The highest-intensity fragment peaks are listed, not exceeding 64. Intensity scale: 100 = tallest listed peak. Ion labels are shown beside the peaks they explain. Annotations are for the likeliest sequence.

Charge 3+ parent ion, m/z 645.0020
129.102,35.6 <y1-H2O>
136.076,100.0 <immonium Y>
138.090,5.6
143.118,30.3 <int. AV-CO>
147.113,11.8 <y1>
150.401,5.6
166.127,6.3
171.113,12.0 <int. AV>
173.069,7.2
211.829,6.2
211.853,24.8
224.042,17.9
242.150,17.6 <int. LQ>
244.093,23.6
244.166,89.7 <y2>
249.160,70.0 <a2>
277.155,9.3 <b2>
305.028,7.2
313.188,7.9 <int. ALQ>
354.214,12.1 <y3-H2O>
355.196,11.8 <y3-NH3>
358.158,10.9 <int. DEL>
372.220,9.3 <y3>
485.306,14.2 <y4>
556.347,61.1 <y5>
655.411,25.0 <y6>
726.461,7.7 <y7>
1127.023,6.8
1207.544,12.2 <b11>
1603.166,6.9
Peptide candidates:
1) LYDELKDDSGAAVALQPK | fairly high
Modifications: none
Elemental formula: C85H137N21O30
Explained intensity: 82%
Protein: Penicillin-binding protein 3 (pbpC, P42971)
Organism: Bacillus subtilis
Neutral mass: 1931.984 Da
Order not shown by the fragments: L1-Y2, D3-A11

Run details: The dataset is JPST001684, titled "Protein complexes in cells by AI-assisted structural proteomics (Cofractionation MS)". The material is from Bacillus subtilis subsp. subtilis str. 168. Sample conditions: strain: 168. Proteins were proteolysed with trypsin. The mass spectrometer used for acquisition was Q Exactive.